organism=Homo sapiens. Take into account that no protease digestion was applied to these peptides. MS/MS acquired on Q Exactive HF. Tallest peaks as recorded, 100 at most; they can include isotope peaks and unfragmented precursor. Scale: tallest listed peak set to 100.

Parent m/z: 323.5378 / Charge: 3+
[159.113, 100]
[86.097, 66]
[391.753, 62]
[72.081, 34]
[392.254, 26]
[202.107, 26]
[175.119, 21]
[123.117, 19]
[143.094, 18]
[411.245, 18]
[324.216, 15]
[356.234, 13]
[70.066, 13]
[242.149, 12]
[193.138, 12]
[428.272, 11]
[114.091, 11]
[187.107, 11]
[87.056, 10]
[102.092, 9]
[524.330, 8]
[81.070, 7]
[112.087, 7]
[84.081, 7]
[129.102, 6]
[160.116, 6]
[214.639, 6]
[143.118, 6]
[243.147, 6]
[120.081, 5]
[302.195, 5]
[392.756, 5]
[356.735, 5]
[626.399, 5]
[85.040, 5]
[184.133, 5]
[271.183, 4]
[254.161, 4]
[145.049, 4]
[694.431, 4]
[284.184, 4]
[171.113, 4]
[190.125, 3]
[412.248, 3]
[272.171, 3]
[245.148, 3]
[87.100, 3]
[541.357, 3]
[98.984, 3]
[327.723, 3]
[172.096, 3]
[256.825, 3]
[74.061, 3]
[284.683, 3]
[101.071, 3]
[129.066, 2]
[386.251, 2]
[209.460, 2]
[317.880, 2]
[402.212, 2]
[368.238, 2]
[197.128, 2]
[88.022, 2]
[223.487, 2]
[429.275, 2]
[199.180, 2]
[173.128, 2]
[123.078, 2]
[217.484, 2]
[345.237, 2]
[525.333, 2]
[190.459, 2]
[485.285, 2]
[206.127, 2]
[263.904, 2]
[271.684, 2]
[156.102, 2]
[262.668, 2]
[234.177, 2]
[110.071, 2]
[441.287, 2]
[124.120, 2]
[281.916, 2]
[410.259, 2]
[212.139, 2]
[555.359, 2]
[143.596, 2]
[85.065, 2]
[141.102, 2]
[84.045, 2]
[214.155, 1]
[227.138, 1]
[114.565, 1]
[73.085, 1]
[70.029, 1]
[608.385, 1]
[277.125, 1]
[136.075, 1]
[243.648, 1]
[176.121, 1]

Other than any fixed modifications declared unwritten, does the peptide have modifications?
No modification to report.

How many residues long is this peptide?
Number of residues: 9.

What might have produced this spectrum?
- SVAGLLPRR, probability 99%

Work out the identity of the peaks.
70.066 -> P immonium, 72.081 -> V immonium, 73.085 -> V immonium isotope, 86.097 -> L/I immonium, 87.100 -> L/I immonium isotope, 101.071 -> int. AG-CO, 112.087 -> R-NH3 immonium, 129.066 -> int. AG, 143.118 -> int. VA-CO, 159.113 -> a2, 160.116 -> a2 isotope, 171.113 -> int. VA, 175.119 -> y1, 176.121 -> y1 isotope, 187.107 -> b2, 206.127 -> y3-NH3 2+, 214.639 -> y3 2+, 242.149 -> int. AGL, 254.161 -> int. PR, 262.668 -> y4-NH3 2+, 271.183 -> y4 2+, 271.684 -> y4 2+ isotope, 327.723 -> y5 2+, 356.234 -> y6 2+, 356.735 -> y6 2+ isotope, 391.753 -> y7 2+, 392.254 -> y7 2+ isotope, 392.756 -> y7 2+ 2nd isotope, 410.259 -> y3-H2O, 411.245 -> y3-NH3, 412.248 -> y3-NH3 isotope, 428.272 -> y3, 429.275 -> y3 isotope, 441.287 -> y8 2+, 524.330 -> y4-NH3, 525.333 -> y4-NH3 isotope, 541.357 -> y4, 694.431 -> y6-NH3

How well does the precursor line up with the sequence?
Error in ppm: -1.2 (calculated m/z 323.5382).

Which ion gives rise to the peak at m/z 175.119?
m/z 175.119: y1, the last residue (R), charge 1+.

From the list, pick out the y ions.
y1, y3, y4, y5, y6, y7 and y8.

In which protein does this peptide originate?
Transmembrane protein 87B (TMEM87B, Q96K49), residues 7 to 15.